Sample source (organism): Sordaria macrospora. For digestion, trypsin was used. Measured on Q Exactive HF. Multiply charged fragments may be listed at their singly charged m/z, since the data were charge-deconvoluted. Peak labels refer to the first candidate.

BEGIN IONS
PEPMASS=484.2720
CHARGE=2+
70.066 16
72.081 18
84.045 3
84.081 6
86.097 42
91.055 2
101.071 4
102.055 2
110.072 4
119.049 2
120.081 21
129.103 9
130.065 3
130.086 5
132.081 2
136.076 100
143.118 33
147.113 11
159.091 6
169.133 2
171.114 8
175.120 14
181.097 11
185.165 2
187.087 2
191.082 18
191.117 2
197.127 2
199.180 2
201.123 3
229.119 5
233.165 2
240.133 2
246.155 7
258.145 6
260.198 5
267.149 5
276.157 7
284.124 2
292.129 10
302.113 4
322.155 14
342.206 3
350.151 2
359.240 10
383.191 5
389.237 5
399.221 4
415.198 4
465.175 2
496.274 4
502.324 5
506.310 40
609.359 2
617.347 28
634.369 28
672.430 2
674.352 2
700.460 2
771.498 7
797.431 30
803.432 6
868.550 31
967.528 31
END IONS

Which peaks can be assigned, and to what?
84.045 (Q-NH3 immonium), 86.097 (L/I immonium), 101.071 (Q immonium), 120.081 (F immonium), 136.076 (Y immonium), 143.118 (a2), 171.114 (b2), 175.120 (y1), 246.155 (y2), 292.129 (int(YQ)), 359.240 (y3), 399.221 (y6^2), 506.310 (y4), 617.347 (y5-NH3), 634.369 (y5), 797.431 (y6)

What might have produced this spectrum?
GLYQFIAR - 99%

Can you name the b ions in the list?
b2.

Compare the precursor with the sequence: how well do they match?
Computed m/z 484.2716, giving +0.8 ppm error.

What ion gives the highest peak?
For m/z 136.076, the assignment is Y immonium: the immonium ion of tyrosine.